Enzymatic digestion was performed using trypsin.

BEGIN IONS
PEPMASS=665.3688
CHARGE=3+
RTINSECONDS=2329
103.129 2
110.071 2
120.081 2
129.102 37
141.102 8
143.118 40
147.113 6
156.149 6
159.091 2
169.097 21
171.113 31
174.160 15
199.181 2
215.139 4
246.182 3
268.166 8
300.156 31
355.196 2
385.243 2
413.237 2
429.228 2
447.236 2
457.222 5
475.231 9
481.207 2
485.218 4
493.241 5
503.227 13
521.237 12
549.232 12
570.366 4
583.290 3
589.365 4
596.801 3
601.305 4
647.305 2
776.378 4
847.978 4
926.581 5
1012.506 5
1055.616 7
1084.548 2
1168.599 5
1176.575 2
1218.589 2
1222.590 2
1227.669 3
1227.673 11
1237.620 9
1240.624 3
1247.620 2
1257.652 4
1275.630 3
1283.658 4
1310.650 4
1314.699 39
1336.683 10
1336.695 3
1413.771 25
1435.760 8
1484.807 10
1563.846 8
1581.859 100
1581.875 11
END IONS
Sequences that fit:
1. GIEIPAVSGDESLRPQVVK | 99%
Modified residues: none
Formula: C87H148N24O29
Mass error: +0.1 ppm
Bonds covered: 12 of 18
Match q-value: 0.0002
What each peak is: 129.102: y1-H2O; 141.102: internal-PA-CO; 143.118: a2; 147.113: y1; 169.097: internal-PA; 171.113: b2; 246.182: y2; 268.166: internal-PAV; 300.156: b3; 355.196: internal-PAVS; 385.243: a4; 413.237: b4; 570.366: y5; 847.978: y16^2; 926.581: y8; 1055.616: y9; 1227.669: y11; 1314.699: y12; 1413.771: y13; 1484.807: y14; 1563.846: y15-H2O; 1581.859: y15